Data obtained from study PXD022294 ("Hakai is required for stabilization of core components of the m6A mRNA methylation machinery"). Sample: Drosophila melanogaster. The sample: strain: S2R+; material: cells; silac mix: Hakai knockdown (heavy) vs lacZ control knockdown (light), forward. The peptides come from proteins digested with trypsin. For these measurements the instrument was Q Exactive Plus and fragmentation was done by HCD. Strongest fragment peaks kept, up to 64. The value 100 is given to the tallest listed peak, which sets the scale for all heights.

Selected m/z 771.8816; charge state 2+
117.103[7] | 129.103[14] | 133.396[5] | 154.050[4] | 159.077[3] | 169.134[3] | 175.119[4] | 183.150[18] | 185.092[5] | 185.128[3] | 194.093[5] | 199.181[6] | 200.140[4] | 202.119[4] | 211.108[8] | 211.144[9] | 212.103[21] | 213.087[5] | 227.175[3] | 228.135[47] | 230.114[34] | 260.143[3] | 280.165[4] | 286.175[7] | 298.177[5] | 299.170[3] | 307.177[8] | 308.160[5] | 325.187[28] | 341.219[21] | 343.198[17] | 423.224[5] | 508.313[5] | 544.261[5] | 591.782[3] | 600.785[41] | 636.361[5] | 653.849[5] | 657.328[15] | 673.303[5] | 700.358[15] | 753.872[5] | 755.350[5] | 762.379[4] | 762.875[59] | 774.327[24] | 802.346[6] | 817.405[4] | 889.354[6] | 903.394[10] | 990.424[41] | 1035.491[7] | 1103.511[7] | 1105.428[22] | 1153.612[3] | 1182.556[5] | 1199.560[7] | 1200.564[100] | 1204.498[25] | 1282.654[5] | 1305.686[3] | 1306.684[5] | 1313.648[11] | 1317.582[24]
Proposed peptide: QTLPISTEEEETR(+10)
Certainty: 99%
PTMs: a heavy SILAC label on R13 | Molecular formula: C57[13C]6H105N13[15N]4O27 | Precursor mass error: +2.5 ppm | Intensity explained: 58% | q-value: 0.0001 | Precursor neutral mass: 1541.749 Da
What each peak is: {"int. LP-CO": 183.150, "y1": 185.128, "a2": 202.119, "int. LP": 211.144, "b2-H2O": 212.103, "b2-NH3": 213.087, "b2": 230.114, "int. PIS-H2O": 280.165, "y2": 286.175, "int. PIS": 298.177, "b3-H2O": 325.187, "b3": 343.198, "b4-NH3": 423.224, "y4": 544.261, "y10-H2O^2": 591.782, "y10^2": 600.785, "y11^2": 657.328, "y5": 673.303, "precursor-H2O^2": 762.875, "y6": 802.346, "y7": 903.394, "y8": 990.424, "y9": 1103.511, "y10-H2O": 1182.556, "y10": 1200.564, "y11": 1313.648}